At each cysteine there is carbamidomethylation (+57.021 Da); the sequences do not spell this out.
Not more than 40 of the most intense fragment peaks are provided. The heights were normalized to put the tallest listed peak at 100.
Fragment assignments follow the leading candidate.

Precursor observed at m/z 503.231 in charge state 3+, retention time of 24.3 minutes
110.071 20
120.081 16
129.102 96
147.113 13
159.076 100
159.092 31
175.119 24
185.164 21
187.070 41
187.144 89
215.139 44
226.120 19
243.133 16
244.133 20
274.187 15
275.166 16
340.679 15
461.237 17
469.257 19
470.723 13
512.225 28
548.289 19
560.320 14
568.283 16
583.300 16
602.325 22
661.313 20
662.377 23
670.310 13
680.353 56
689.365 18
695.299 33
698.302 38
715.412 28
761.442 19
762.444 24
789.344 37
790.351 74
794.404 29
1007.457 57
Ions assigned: 175.119 y1, 469.257 y3, 583.300 y4, 680.353 y5, 340.679 y5(2+), 1007.457 y8, 568.283 y9(2+), 661.313 y11(2+), 187.070 b2, 695.299 b7-H2O, 159.076 a2, 120.081 Imm-F
Best match: DAADKPDDPNFFR, secure, 99%
Chemical formula: C66H94N18O23; Share of listed intensity explained: 34%; Bonds covered: 7 of 12; Measured neutral mass: 1506.671 Da; Cleavage: one end was not made by the enzyme

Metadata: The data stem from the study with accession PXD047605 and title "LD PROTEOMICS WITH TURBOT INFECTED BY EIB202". The analysed material came from Scophthalmus maximus. The sample: material: liver lipid droplets; time: 48 hours post-injection; treatment: PBS injection (control). The proteins underwent trypsin digestion. Recorded with HCD fragmentation (instrument: Q Exactive HF).